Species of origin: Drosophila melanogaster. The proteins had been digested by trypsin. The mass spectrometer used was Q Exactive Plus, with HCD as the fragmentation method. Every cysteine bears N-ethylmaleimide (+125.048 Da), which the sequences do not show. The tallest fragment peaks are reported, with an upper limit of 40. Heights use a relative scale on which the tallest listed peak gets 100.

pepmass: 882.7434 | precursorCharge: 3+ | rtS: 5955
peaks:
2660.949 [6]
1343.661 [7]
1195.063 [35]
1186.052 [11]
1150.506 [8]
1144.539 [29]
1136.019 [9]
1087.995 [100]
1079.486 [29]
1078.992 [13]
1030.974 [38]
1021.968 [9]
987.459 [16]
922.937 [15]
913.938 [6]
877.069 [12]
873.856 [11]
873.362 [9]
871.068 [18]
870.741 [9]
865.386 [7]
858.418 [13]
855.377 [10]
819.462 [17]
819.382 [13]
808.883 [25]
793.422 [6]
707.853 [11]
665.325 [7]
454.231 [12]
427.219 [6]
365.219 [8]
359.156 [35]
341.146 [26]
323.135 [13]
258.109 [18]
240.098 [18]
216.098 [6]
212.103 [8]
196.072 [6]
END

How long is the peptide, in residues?
24 residues.

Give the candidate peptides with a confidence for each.
[Acetyl]-TNTINSEEVSDAGSYKDKGNEAFK (0.99)

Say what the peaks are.
1087.995: y20++
1030.974: y19++
359.156: b3
1195.063: y22++
1144.539: y21++
1079.486: y20-NH3++
341.146: b3-H2O
808.883: y15++
258.109: b2
240.098: b2-H2O
987.459: y18++
922.937: y17++
1078.992: y20-H2O++
858.418: y16++
454.231: b4-H2O
877.069: p-NH3+++
1186.052: y22-H2O++
707.853: y13++
1021.968: y19-H2O++
1136.019: y21-NH3++
365.219: y3
665.325: y6
1343.661: y12
793.422: y7
216.098: internal NT
913.938: y17-H2O++